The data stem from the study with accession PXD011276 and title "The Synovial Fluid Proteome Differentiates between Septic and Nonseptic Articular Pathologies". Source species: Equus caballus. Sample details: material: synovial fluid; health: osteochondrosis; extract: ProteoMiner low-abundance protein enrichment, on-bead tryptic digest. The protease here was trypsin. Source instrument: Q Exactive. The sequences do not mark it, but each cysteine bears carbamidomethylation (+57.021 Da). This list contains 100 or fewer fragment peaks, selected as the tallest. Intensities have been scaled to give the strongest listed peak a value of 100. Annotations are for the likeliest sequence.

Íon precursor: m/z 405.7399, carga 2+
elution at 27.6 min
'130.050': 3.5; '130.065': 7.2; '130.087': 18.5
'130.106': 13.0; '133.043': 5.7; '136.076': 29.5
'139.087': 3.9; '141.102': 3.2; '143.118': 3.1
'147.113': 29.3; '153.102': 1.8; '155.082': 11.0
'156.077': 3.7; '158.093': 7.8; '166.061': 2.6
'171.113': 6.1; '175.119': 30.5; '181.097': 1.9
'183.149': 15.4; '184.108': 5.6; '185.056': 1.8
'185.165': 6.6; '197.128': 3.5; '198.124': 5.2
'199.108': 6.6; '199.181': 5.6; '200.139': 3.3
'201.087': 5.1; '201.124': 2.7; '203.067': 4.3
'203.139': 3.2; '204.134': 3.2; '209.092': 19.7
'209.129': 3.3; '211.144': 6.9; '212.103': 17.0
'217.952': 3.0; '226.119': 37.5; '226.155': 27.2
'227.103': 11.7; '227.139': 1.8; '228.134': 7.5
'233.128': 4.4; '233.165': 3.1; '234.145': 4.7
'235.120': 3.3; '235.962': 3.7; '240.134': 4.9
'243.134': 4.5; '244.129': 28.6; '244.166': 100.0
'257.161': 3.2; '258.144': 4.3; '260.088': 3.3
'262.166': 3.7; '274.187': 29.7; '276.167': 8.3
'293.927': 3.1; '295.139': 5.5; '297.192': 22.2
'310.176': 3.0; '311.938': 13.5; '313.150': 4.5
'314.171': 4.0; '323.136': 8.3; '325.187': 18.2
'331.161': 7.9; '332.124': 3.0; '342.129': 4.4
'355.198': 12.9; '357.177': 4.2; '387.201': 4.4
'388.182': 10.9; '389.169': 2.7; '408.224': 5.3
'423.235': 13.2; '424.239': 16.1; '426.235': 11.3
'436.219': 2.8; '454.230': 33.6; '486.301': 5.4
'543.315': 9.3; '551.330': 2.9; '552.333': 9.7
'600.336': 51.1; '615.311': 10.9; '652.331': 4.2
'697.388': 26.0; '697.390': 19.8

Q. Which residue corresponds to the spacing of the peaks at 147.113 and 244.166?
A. The difference is 97.053, which corresponds to proline (P), residue mass 97.053.

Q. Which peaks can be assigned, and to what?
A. 244.166 y2+ | 600.336 y6+ | 454.230 PGGLE internal | 147.113 y1+ | 226.155 y2-H2O+ | 697.388 y7+ | 297.192 a4+ | 130.087 y1-NH3+ | 325.187 b4+ | 212.103 PGG internal | 183.149 a2+ | 355.198 y3-H2O+ | 543.315 y5+ | 228.134 GGL internal | 211.144 b2+ | 357.177 GGLE internal | 227.139 y2-NH3+

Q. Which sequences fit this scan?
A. LPGGLEPK (prob. 99%)

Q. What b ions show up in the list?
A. b2 and b4.

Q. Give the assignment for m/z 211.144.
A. Ion: b2+. m/z: 211.144. Corresponds to the first 2 residues (LP), charge 1+.

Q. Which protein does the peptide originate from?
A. Insulin-like growth factor-binding protein 4 (IGFBP4, F7B7A1), residues 237 to 244.